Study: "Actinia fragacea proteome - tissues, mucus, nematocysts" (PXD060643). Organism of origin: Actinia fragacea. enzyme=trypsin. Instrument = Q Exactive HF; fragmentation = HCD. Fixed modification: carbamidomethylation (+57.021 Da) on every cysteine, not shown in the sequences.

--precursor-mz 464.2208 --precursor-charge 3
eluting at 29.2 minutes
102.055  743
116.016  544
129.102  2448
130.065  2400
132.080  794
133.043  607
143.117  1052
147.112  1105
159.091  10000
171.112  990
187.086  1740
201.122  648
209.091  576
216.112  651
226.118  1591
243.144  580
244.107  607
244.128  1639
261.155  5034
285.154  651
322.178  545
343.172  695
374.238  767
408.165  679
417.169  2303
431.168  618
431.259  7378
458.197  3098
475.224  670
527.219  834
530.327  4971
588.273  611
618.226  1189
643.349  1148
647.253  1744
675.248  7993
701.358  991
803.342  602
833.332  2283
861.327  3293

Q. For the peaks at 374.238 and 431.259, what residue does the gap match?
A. Difference 57.021, in line with glycine (G) (residue mass 57.021).

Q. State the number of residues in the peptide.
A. It contains 12 residues.

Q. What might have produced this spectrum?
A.
- DRADCGWVGINK - 0.99

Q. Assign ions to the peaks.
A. imm W at 159.091, b6 at 675.248, y4 at 431.259, y2 at 261.155, y5 at 530.327, b7 at 861.327, b4 at 458.197, y1-H2O at 129.102, a7 at 833.332, a6 at 647.253, y2-NH3 at 244.128, b5 at 618.226, y1 at 147.112, internal GI-CO at 143.117, internal GI at 171.112, y3 at 374.238, b3 at 343.172, internal GIN at 285.154, internal GW-CO at 216.112, b7^2 at 431.168, internal GW at 244.107, imm C(cam) at 133.043, y2-H2O at 243.144